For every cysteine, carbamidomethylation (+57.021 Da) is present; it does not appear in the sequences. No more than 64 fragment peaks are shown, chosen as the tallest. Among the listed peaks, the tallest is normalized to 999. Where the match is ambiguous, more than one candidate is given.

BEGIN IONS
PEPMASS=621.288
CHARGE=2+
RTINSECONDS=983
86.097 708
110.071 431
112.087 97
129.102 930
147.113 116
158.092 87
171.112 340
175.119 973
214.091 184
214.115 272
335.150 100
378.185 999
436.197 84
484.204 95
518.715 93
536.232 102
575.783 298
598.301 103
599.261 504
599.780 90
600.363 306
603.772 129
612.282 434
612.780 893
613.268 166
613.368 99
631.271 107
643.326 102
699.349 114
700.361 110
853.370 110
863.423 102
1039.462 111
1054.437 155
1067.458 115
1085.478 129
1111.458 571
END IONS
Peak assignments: 175.119 is y1; 335.150 is y2; 436.197 is y3; 599.261 is y4; 378.185 is y5 2+; 536.232 is y8 2+; 171.112 is b2; 1067.458 is b9; 158.092 is y1-NH3; 853.370 is y6-NH3; 484.204 is y7-NH3 2+; 1054.437 is y8-NH3; 1111.458 is y9-NH3; 1039.462 is a9; 612.282 is precursor-H2O 2+; 612.780 is precursor-NH3 2+; 86.097 is immonium L/I; 112.087 is immonium R-NH3
Rank 1: LGSNDRYTCR
Est. probability: 99%
Lower-ranked matches: -
Share of listed intensity explained: 63%; Bonds covered: 6 of 9; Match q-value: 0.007; From protein: Myosin ID (DPMN_061933, A0A9D4HHM2); Taxon: Dreissena polymorpha; Measured neutral mass: 1240.561 Da

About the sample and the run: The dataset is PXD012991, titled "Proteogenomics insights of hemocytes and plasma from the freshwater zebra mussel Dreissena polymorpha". Sample source (organism): Dreissena polymorpha. Digestion enzyme: trypsin. Tandem mass spectra were obtained on Q Exactive.